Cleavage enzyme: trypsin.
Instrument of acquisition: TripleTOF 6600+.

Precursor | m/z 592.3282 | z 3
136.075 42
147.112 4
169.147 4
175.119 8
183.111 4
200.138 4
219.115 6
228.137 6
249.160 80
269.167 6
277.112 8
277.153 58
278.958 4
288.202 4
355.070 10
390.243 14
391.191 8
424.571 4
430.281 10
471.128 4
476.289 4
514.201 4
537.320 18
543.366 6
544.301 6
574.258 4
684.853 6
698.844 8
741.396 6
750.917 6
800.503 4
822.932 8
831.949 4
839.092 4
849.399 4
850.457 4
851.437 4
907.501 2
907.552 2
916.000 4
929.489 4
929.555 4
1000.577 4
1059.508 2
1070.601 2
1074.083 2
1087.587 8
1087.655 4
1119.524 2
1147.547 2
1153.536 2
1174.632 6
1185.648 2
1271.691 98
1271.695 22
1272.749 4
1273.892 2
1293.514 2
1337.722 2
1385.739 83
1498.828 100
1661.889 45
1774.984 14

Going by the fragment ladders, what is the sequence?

With a charge of 3+, the precursor at m/z 592.3282 amounts to 1773.963 Da as a neutral molecule.

y ladder, starting at 19.018 for water plus a proton, read from the C-terminus:
y1 175.119: +156.101 = R
y2 288.202: +113.083 = L/I
y4 430.281: +142.079 = possibly A + A
y5 543.366: +113.085 = L/I
y7 800.503: +257.137 = a gap that could be E + K, or R + T
y8 929.555: +129.052 = E
y9 1000.577: +71.022 = A
y11 1174.632: +174.055 = possibly S + S
y12 1271.695: +97.063 = P
y13 1385.739: +114.044 = N
y14 1498.828: +113.089 = L/I
y15 1661.889: +163.061 = Y
Taking the last y ion from MH+ leaves 113.08 = L/I

b ladder, starting at 1.007 for a proton, read from the N-terminus:
b2 277.153: +276.146 = a gap that could be L/I + Y
b3 390.243: +113.090 = L/I

Putting the steps together: LYLNP<gap 174.055>AE<gap 257.137>L<gap 142.079>LR. This is not a full sequence. Each L may be isoleucine.

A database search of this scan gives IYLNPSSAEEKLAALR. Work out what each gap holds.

The gap of 174.055 is SS, calculated 174.064.
The gap of 257.137 is EK, calculated 257.138.
The gap of 142.079 is AA, calculated 142.074.
The whole peptide comes to 1773.962 Da, against 1773.963 measured.

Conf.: almost certain, 99%
Peak assignments: y14 (1498.828), y13 (1385.739), a2 (249.160), b2 (277.153), y15 (1661.889), immonium Y (136.075), y12 (1271.695), b3 (390.243), y4 (430.281), y1 (175.119), y15-NH3++ (822.932), y5 (543.366), y10++ (544.301), y13-NH3++ (684.853), y14-NH3++ (741.396), y11 (1174.632), y2 (288.202), y7 (800.503), y8 (929.555), y9 (1000.577), y10-NH3 (1070.601)